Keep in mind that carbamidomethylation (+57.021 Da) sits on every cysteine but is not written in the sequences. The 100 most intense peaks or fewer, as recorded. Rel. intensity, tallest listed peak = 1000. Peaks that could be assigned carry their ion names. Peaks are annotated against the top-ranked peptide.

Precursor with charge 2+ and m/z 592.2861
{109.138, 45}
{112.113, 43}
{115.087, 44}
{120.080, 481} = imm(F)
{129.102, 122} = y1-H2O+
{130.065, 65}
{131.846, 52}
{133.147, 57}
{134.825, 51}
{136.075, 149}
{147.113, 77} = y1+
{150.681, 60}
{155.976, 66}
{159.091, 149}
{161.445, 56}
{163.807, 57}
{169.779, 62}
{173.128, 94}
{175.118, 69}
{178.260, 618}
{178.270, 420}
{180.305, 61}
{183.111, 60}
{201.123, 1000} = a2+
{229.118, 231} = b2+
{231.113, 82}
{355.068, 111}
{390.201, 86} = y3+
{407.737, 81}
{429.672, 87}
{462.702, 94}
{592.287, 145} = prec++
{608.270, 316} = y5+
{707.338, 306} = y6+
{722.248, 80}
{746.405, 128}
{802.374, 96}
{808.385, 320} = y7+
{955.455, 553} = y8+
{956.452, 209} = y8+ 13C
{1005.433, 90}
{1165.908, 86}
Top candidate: DIFTVSMNEK, 0.99
Modifications: none | Formula: C51H82N12O18S | Monoisotopic mass: 1182.5591 Da | Error: -1.2 ppm | Bonds covered: 6 of 9 | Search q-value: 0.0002 | Protein: Sulfotransferase (SULT4A1, A0A2I3LX39) | Position in protein: 245-254

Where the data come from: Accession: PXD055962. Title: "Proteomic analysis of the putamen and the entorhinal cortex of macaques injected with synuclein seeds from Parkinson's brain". Sample conditions: organism: Papio (baboon). The digestion used trypsin. Mass spectrometer Orbitrap Fusion Lumos, fragmentation HCD.